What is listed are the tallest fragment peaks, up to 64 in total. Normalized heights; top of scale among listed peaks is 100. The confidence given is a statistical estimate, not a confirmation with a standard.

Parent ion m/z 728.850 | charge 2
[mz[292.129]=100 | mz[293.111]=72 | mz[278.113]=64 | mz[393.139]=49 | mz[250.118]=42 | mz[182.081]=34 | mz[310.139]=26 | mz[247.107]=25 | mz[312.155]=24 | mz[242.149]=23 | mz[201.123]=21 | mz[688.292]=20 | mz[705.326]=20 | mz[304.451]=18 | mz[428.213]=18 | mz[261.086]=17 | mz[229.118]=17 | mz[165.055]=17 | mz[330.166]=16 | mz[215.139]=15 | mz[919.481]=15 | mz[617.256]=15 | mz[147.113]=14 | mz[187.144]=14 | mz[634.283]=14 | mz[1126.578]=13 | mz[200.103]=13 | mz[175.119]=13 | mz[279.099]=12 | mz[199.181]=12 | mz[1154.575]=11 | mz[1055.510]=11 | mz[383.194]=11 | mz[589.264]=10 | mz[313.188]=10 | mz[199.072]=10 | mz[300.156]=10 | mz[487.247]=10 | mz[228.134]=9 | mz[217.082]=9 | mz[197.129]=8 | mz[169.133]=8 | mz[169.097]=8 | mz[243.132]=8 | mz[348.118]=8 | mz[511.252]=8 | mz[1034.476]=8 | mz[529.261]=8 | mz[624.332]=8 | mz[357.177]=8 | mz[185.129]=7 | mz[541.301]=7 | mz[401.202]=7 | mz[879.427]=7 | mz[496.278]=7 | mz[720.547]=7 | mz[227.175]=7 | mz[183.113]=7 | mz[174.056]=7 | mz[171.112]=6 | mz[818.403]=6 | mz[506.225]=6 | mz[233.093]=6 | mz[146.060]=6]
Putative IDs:
1. NYDIGAALDTIQY (prob. 99%)
Modified residues: none | Theoretical neutral mass: 1455.6882 Da | Explained intensity: 58% | Backbone bonds with an ion: 9 of 12 | Protein's organism: Homo sapiens | Observed mass: 1455.685 Da | Cleavage: one end was not made by the enzyme
Peak identities: 182.081 -> y1 | 200.103 -> internal GAA | 242.149 -> internal IGA | 250.118 -> a2 | 261.086 -> b2-NH3 | 278.113 -> b2 | 292.129 -> y2-H2O | 293.111 -> y2-NH3 | 300.156 -> internal ALD | 310.139 -> y2 | 312.155 -> internal LDT-H2O | 313.188 -> internal IGAA | 330.166 -> internal LDT | 357.177 -> internal DIGA | 393.139 -> b3 | 401.202 -> internal ALDT | 506.225 -> b4 | 617.256 -> b6-NH3 | 634.283 -> b6 | 688.292 -> b7-NH3 | 705.326 -> b7 | 818.403 -> b8 | 1034.476 -> b10

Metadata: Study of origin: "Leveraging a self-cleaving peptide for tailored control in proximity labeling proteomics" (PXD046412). The sample was obtained from Homo sapiens. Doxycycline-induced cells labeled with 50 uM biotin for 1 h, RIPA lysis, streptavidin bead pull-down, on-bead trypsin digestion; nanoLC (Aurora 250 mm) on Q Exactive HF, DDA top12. Sample details: material: cells; extract: streptavidin pull-down of biotinylated proteins. Protease for the digest: trypsin. Note that the instrument was Q Exactive HF. Note that fragments of known charge are reported as if singly charged.